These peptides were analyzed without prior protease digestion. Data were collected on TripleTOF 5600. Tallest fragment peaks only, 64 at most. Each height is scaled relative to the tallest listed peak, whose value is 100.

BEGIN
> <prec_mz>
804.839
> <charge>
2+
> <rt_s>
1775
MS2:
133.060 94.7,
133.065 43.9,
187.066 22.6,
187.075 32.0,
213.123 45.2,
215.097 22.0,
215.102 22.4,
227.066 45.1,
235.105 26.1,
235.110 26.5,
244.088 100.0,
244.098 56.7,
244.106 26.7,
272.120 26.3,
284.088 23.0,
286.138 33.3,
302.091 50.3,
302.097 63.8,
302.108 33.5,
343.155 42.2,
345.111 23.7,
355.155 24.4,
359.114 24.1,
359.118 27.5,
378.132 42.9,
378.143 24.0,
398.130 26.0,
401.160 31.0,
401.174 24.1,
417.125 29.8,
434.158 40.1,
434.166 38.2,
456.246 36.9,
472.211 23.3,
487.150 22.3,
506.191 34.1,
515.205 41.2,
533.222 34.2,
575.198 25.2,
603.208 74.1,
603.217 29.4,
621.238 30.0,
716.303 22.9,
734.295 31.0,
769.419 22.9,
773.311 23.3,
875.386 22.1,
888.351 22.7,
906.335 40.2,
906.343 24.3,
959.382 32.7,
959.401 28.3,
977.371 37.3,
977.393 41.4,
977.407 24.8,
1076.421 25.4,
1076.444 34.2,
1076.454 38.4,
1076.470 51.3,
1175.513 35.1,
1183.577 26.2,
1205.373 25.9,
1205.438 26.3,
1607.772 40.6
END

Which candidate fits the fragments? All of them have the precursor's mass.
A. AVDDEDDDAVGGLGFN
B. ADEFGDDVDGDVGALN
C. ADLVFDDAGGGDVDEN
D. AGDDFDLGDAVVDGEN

D, AGDDFDLGDAVVDGEN. Totals of matched b and y ions: 3 for A, 2 for B, 2 for C and 12 for D.

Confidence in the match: 99%
Fragment assignments: 133.060 = y1; 244.088 = b3; 286.138 = int DLG; 302.097 = y3-NH3; 359.118 = b4; 378.132 = int DDF; 417.125 = y4-NH3; 434.158 = y4; 506.191 = b5; 515.205 = y5-H2O; 533.222 = y5; 603.208 = b6-H2O; 734.295 = b7; 773.311 = b8-H2O; 875.386 = y9; 888.351 = b9-H2O; 906.343 = b9; 959.382 = b10-H2O; 977.393 = b10; 1076.454 = b11; 1175.513 = b12